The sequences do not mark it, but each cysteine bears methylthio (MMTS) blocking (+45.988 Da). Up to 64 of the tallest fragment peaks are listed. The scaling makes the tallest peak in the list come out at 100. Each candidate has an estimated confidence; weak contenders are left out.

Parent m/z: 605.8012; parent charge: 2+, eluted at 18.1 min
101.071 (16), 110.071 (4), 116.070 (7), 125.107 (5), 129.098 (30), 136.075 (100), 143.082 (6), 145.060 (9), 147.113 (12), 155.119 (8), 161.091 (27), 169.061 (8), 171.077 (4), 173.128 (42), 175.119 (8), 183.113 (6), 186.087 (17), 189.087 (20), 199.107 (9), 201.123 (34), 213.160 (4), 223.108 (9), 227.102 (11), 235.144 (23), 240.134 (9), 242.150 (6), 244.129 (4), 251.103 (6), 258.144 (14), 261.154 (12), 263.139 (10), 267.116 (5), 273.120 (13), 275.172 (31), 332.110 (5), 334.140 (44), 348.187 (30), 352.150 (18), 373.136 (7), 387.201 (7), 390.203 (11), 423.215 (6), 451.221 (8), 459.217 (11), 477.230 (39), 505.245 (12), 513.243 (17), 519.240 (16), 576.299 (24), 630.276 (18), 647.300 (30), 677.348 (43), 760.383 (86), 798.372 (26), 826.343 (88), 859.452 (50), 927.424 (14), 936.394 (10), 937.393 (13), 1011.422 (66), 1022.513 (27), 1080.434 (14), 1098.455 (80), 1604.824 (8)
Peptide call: TSYVIQEDQK
Estimated probability: 99%
Other candidates: -
Modifications: none; Molecular formula: C52H83N13O20; Calculated mass: 1209.5877 Da; Backbone bonds with an ion: 8 of 9; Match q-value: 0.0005; Measured neutral mass: 1209.588 Da; Cleavage: one end was not made by the enzyme; Residues the ladder does not order: T1-S2
Peak labels: 101.071 = Q immonium, 136.075 = Y immonium, 147.113 = y1, 161.091 = a2, 171.077 = b2-H2O, 189.087 = b2, 258.144 = y2-NH3, 275.172 = y2, 334.140 = b3-H2O, 352.150 = b3, 373.136 = int. QED, 390.203 = y3, 451.221 = b4, 519.240 = y4, 630.276 = y5-NH3, 647.300 = y5, 760.383 = y6, 859.452 = y7, 1022.513 = y8

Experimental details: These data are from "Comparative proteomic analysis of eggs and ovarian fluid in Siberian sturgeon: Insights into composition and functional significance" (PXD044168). The sample material stems from Acipenser baerii. Proteolysis: trypsin. What were the spectra measured on? Orbitrap Exploris 480.